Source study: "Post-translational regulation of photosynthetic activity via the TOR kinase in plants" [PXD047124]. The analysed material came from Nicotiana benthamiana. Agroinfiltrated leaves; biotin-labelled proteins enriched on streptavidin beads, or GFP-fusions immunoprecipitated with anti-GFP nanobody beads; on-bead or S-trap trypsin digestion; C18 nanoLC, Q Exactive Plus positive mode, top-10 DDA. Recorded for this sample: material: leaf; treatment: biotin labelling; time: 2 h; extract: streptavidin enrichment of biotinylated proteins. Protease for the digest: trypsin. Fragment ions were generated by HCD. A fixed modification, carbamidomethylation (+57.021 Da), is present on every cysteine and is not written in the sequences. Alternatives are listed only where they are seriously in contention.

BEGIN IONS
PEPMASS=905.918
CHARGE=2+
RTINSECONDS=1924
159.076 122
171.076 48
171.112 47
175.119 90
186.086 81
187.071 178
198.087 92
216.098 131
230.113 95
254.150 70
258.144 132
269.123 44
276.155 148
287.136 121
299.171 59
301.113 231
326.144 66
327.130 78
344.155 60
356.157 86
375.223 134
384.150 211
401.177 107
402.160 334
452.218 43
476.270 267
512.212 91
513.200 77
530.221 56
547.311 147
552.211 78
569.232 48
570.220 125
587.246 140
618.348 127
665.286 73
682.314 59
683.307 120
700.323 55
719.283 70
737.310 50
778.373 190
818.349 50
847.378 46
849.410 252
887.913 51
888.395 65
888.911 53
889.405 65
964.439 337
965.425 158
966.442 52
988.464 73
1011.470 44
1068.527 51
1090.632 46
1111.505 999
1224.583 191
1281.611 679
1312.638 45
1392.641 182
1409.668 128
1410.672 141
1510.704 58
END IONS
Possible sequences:
* DANTQGIFDACAATVEK (99%)
Explained intensity: 80%
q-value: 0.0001
Neutral mass: 1809.821 Da
Stretches of unproven order: D1-A2, E16-K17
Ion assignments: 1111.505 = y10; 1281.611 = y12; 964.439 = y9; 402.160 = b4; 476.270 = y4; 849.410 = y8; 301.113 = b3; 384.150 = b4-H2O; 1224.583 = y11; 778.373 = y7; 1392.641 = y13-NH3; 187.071 = b2; 276.155 = y2; 547.311 = y5; 1410.672 = y13 isotope; 587.246 = b6; 375.223 = y3; 258.144 = y2-H2O; 216.098 = internal NT; 1409.668 = y13; 618.348 = y6; 570.220 = b6-NH3; 159.076 = a2; 287.136 = internal ANT; 401.177 = internal NTQG; 230.113 = internal TQ; 198.087 = internal NT-H2O; 512.212 = b5-H2O; 186.086 = internal AN; 326.144 = internal NTQ-H2O; 344.155 = internal NTQ; 682.314 = b7-H2O; 299.171 = internal QGI; 1510.704 = y14; 530.221 = b5; 700.323 = b7; 569.232 = b6-H2O; 171.112 = internal GI; 269.123 = internal ANT-H2O